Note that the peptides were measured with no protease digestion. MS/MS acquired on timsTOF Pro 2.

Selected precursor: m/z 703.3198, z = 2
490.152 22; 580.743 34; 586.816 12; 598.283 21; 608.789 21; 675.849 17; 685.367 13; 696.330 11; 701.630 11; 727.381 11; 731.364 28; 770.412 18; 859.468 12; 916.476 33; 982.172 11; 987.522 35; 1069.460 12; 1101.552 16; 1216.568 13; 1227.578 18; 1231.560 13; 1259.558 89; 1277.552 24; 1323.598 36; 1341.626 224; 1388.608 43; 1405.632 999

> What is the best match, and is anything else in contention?
[+42.0106]-M[+15.9949]DNAGKEREAVQ
Conf.: 99%
Other contenders: none found

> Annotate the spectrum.
| m/z | ion |
|---|---|
| 731.36 | y6 |
| 859.47 | y7 |
| 916.48 | y8 |
| 987.52 | y9 |
| 1101.55 | y10 |
| 1216.57 | y11 |
| 608.79 | y11^2 |
| 490.15 | b4 |
| 580.74 | b10^2 |
| 1259.56 | b11 |
| 1231.56 | a11 |
| 1405.63 | precursor |

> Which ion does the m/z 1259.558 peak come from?
Assignment for m/z 1259.558: b11, i.e. the first 11 residues (MDNAGKEREAV), charge 1+.